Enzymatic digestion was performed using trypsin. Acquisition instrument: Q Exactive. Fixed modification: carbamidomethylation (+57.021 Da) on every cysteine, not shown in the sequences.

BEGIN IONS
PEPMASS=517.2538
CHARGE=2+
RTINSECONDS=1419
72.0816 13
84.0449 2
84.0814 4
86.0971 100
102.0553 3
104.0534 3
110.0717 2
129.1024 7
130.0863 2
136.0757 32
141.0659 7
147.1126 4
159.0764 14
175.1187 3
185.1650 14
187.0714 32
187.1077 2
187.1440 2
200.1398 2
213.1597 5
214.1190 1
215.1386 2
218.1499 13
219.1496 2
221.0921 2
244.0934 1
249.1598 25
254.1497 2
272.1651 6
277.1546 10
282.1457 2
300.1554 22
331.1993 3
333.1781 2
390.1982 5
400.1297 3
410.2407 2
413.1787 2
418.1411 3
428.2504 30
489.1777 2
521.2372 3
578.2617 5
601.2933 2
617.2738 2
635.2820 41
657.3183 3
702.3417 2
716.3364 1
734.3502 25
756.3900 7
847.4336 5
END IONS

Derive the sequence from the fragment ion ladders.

From precursor m/z 517.2538 and charge 2+, the neutral mass comes to 1032.493 Da.

y-ion ladder, read starting at the C-terminus, from H2O plus a proton (19.018):
y1 147.1126: +128.0948 = K
y2 218.1499: +71.0373 = A
y3 333.1781: +115.0282 = D
y4 390.1982: +57.0201 = G
y5 521.2372: +131.0390 = M
y6 578.2617: +57.0245 = G
y7 635.2820: +57.0203 = G
y8 734.3502: +99.0682 = V
y9 847.4336: +113.0834 = L/I
Step from the last y ion to MH+: 186.07 = perhaps W, or A + D, or E + G (order unknown)

The b ladder begins at 1.007 (a proton) and is read from the N-terminus:
b 187.0714: +186.0641 = perhaps W, or A + D, or E + G (order unknown)
b 300.1554: +113.0840 = L/I

These steps get as far as (186.0641 Da)LVGGMGDAK, leaving the gaps open. L = Leu or Ile.

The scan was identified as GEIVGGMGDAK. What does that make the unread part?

186.0641: GE, 186.064 by calculation
The peptide's calculated mass is 1032.491 Da.

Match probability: 99%
What each peak is: y1 at 147.1126 | y2 at 218.1499 | y3 at 333.1781 | y4 at 390.1982 | y5 at 521.2372 | y6 at 578.2617 | y7 at 635.2820 | y8 at 734.3502 | y9 at 847.4336 | b2 at 187.0714 | b3 at 300.1554 | y1-H2O at 129.1024 | y1-NH3 at 130.0863 | y2-H2O at 200.1398 | y7-H2O at 617.2738 | y8-H2O at 716.3364 | b3-H2O at 282.1457 | a2 at 159.0764 | IV-CO internal at 185.1650 | IV internal at 213.1597 | VGG internal at 214.1190 | GDA internal at 244.0934 | V immonium at 72.0816 | E-H2O immonium at 84.0449 | K-NH3 immonium at 84.0814 | L/I immonium at 86.0971 | E immonium at 102.0553 | M immonium at 104.0534